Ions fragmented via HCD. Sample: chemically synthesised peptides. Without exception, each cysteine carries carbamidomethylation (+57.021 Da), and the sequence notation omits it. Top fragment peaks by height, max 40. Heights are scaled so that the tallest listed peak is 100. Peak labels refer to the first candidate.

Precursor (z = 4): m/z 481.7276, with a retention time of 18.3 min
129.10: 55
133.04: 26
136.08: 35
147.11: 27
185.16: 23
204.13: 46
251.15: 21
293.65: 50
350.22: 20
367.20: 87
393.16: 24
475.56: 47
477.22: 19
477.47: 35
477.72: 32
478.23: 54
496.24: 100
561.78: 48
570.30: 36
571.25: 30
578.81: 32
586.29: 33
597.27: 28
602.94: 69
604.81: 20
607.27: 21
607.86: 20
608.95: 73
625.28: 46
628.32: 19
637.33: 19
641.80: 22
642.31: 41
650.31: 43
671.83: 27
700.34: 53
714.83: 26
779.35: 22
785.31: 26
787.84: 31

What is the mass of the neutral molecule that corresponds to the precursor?
1922.881 Da, which is the difference m/z − 1.00728 multiplied by 4.

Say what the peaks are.
y1 at 147.11, y2 at 204.13, y3 at 367.20, y4 at 496.24, y5 at 625.28, y6 at 785.31, y6 2+ at 393.16, y13 2+ at 787.84, y14 3+ at 571.25, y15 3+ at 608.95, b3 at 350.22, b6 at 637.33, b10 2+ at 570.30, b11 2+ at 650.31, b12 2+ at 714.83, b13 2+ at 779.35, y1-H2O at 129.10, y4-H2O at 478.23, y5-H2O at 607.27, b10-NH3 2+ at 561.78, b11-NH3 2+ at 641.80, a2 at 185.16, precursor-H2O 4+ at 477.22, precursor-NH3 4+ at 477.47, int IH at 251.15, imm C(cam) at 133.04, imm Y at 136.08, precursor-NH3 4+ isotope at 477.72

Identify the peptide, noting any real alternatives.
VIHTGEKPYNCEEYGK, very strong, 99%

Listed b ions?
b3, b6, b10, b11, b12 and b13.

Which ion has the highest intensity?
The peak at m/z 496.24 is y4: the last 4 residues (EYGK), charge 1+.

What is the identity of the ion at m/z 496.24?
The peak at m/z 496.24 is y4: the last 4 residues (EYGK), charge 1+.